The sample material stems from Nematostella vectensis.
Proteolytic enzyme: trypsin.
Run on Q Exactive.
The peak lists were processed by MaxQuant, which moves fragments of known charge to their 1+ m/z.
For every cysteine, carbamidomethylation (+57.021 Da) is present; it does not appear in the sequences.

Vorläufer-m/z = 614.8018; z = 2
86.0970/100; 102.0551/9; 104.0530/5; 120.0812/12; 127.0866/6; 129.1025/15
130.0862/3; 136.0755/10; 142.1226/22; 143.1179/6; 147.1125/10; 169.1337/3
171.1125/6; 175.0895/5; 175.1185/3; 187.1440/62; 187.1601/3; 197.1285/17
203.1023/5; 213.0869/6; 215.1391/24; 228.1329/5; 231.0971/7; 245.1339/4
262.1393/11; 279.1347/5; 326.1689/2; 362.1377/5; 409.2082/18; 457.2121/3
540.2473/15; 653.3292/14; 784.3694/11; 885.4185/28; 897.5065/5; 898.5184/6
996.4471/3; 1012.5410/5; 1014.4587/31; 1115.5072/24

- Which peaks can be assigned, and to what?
  147.11 y1, 262.14 y2, 409.21 y3, 540.25 y4, 653.33 y5, 784.37 y6, 885.42 y7, 1014.46 y8, 1115.51 y9, 215.14 b2, 129.10 y1-H2O, 130.09 y1-NH3, 996.45 y8-H2O, 197.13 b2-H2O, 326.17 b3-H2O, 187.14 a2, 203.10 internal TE-CO, 213.09 internal TE-H2O, 231.10 internal TE, 362.14 internal ETM, 86.10 immonium L/I, 102.06 immonium E, 104.05 immonium M, 120.08 immonium F

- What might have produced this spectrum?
  1. ITETMLMFDK [very high, 99%]

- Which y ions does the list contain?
  y1, y2, y3, y4, y5, y6, y7, y8 and y9.

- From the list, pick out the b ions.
  b2.

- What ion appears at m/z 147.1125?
  m/z 147.1125 is assigned as y1, that is, the last residue (K), charge 1+.

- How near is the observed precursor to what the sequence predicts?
  The error is +0.9 ppm, given a calculated m/z of 614.8012.